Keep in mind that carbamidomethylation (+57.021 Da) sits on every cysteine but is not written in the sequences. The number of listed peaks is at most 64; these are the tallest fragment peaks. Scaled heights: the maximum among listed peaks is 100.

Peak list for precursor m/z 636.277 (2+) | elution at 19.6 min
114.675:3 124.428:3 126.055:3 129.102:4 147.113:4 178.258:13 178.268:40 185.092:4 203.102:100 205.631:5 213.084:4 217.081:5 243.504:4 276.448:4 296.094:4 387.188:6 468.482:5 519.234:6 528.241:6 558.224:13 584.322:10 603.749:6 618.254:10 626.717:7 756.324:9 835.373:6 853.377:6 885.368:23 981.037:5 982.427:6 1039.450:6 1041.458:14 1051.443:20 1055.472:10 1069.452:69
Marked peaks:
203.10 y2
387.19 y4
1055.47 y11
528.24 y11++
217.08 b2
756.32 b8
885.37 b9
982.43 b10
1069.45 b11
185.09 y2-H2O
519.23 y11-H2O++
1051.44 b11-H2O
1041.46 a11
Rank 1: SEGPGRGDEPSPS [strong, 90%]
Modifications: none
Molecular formula: C50H78N16O23
Share of listed intensity explained: 63%
Backbone bonds with an ion: 5 of 12
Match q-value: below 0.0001
Source protein: ATPase family AAA domain containing 3A (ATAD3A, A0A096NYH0)
Protein positions: 621-633
Observed mass: 1270.539 Da
Residues whose order the peaks leave open: S1-E2, G3-D8, P12-S13

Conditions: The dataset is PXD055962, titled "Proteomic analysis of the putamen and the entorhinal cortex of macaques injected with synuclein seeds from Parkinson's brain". Sample conditions: organism: Papio (baboon). The peptides result from digestion with trypsin. The instrument in this experiment was Orbitrap Fusion Lumos; ions were fragmented by HCD.